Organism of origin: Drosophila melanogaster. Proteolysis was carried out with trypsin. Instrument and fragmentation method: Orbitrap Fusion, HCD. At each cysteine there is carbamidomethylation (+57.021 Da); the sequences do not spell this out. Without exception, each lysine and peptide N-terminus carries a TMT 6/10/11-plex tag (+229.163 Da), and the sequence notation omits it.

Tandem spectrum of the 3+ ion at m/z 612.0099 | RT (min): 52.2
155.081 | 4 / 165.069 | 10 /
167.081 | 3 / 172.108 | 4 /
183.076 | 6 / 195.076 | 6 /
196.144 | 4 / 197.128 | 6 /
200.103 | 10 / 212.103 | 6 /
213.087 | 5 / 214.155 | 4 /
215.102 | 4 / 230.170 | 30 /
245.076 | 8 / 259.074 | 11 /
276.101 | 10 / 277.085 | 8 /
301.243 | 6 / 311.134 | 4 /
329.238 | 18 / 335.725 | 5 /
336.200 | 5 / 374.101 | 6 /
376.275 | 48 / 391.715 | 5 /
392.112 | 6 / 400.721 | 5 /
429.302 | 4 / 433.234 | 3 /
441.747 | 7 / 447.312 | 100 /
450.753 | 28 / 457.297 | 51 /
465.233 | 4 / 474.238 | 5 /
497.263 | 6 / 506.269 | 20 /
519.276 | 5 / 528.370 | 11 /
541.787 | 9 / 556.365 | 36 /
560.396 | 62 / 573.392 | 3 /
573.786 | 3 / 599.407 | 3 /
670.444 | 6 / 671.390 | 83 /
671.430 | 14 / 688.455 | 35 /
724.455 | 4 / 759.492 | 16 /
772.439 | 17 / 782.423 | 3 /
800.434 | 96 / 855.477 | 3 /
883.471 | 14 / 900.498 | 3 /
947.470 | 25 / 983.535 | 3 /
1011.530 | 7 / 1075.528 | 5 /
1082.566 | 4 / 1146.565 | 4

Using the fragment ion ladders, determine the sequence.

The precursor sits at m/z 612.0099 with charge 3+, so the neutral mass is 1833.008 Da.

The y-ion series, read from the C-terminus, with a start of 19.018 (water plus a proton):
y1 376.275: +357.257 = K(+229.16)
y2 447.312: +71.037 = A
y3 560.396: +113.084 = L/I
y4 688.455: +128.059 = Q
y5 759.492: +71.037 = A
From the last y ion to the intact peptide (MH+): 1074.52 = a gap of unknown composition

b ladder from the N-terminus, baseline proton = 1.007:
b1 329.238: +328.231 = V with the terminal +229.16
b2 457.297: +128.059 = Q
b3 556.365: +99.068 = V
b4 671.390: +115.025 = D
b5 800.434: +129.044 = E
b6 947.470: +147.036 = M(+15.99)
b7 1075.528: +128.058 = Q
b8 1146.565: +71.037 = A

The sequence assigned to this spectrum is VQVDEM[+15.9949]QAQLAK, and its computed mass is 1833.007 Da. Note that the steps do not separate L from I.

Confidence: 0.99
Labelled peaks: 376.275 is y1, 447.312 is y2, 560.396 is y3, 688.455 is y4, 759.492 is y5, 329.238 is b1, 457.297 is b2, 556.365 is b3, 671.390 is b4, 800.434 is b5, 947.470 is b6, 1075.528 is b7, 1146.565 is b8, 670.444 is y4-H2O, 671.430 is y4-NH3, 782.423 is b5-H2O, 883.471 is b6-CH4SO, 1011.530 is b7-CH4SO, 1082.566 is b8-CH4SO, 301.243 is a1, 429.302 is a2, 528.370 is a3, 772.439 is a5, 172.108 is QA-CO internal, 200.103 is QA internal, 215.102 is VD internal, 245.076 is DE internal, 259.074 is EM[+15.9949]-H2O internal, 276.101 is M[+15.9949]Q internal, 277.085 is EM[+15.9949] internal, 374.101 is DEM[+15.9949]-H2O internal, 392.112 is DEM[+15.9949] internal, 230.170 is intact tag